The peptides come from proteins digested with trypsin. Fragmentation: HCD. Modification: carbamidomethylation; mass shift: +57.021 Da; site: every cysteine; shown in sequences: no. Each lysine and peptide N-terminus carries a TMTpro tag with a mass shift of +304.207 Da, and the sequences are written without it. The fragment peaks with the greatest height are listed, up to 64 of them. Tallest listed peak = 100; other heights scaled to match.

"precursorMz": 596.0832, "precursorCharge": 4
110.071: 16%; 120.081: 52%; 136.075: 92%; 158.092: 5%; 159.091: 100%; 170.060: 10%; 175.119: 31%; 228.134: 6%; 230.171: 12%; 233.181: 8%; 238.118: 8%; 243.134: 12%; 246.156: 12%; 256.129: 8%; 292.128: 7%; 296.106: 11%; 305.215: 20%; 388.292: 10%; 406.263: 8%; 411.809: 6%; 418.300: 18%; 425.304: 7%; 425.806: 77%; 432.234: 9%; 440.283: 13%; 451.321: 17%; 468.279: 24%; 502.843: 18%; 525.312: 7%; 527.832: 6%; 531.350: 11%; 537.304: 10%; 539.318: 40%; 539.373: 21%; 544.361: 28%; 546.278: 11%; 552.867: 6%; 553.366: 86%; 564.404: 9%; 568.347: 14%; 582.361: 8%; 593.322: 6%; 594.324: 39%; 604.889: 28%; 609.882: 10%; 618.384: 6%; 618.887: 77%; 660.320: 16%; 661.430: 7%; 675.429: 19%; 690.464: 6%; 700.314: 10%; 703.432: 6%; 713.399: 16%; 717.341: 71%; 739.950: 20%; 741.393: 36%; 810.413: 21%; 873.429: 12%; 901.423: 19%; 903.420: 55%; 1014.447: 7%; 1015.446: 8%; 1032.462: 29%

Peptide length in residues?
It contains 15 residues.

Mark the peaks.
immonium W at 159.09, b5++ at 553.37, b6++ at 618.89, b2++ at 425.81, y6+ at 717.34, y7+ at 903.42, y1+ at 175.12, y8+ at 1032.46, b5-H2O++ at 544.36, b8++ at 739.95, whole tag at 305.22, b7++ at 675.43, b4++ at 502.84, b1+ at 418.30, y5+ at 660.32, IE internal at 243.13, y2+ at 246.16, y4+ at 546.28, y6-NH3+ at 700.31, b6-H2O++ at 609.88, y3+ at 432.23, PGT-H2O internal at 238.12, y8-NH3+ at 1015.45, PGT internal at 256.13, y8-H2O+ at 1014.45, y1-NH3+ at 158.09

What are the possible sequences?
LKPGTMIEWGNNWAR
Estimated confidence: 0.99
Competing matches: none

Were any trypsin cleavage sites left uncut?
Count: 0.

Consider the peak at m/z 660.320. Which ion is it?
The peak at m/z 660.320 is assigned to y5+, which represents the last 5 residues (NNWAR), charge 1+.